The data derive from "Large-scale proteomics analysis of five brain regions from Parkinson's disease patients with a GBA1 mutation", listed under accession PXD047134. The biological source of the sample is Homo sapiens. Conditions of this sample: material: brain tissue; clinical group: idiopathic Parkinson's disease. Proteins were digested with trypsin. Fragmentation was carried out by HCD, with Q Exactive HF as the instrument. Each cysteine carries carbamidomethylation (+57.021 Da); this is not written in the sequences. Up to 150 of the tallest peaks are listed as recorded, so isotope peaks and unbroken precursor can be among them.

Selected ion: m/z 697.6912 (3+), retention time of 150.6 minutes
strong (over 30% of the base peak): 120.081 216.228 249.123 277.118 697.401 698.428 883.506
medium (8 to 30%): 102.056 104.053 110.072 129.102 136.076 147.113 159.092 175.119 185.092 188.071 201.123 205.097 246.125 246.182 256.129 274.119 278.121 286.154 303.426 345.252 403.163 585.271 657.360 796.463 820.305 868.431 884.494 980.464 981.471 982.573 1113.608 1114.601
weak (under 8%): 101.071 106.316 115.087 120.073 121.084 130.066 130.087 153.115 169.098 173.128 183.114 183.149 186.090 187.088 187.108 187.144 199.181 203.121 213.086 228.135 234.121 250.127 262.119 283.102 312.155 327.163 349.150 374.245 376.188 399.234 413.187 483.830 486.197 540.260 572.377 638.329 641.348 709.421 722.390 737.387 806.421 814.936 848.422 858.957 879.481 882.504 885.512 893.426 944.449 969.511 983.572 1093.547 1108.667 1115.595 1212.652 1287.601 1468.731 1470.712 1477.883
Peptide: FEVSWETVMVSSHGAVVVK (99%)
Modifications: none
Elemental formula: C95H147N23O28S
Theoretical neutral mass: 2090.0507 Da
Mass error: +0.5 ppm
Peak assignments: 102.06 (imm E); 104.05 (imm M); 110.07 (imm H); 120.08 (imm F); 121.08 (imm F iso1); 129.10 (y1-H2O); 130.09 (y1-NH3); 147.11 (y1); 159.09 (imm W); 169.10 (internal VS-H2O); 173.13 (y3 2+); 183.11 (internal TV-H2O); 187.11 (internal VS); 201.12 (internal TV); 228.14 (internal GAV); 246.13 (internal SW-CO); 246.18 (y2); 249.12 (a2); 250.13 (a2 iso1); 274.12 (internal SW); 277.12 (b2); 278.12 (b2 iso1); 345.25 (y3); 376.19 (b3); 403.16 (internal SWE); 572.38 (y6); 657.36 (y13 2+); 709.42 (y7); 796.46 (y8); 806.42 (y15-NH3 2+); 814.94 (y15 2+); 883.51 (y9); 982.57 (y10); 983.57 (y10 iso1); 1113.61 (y11)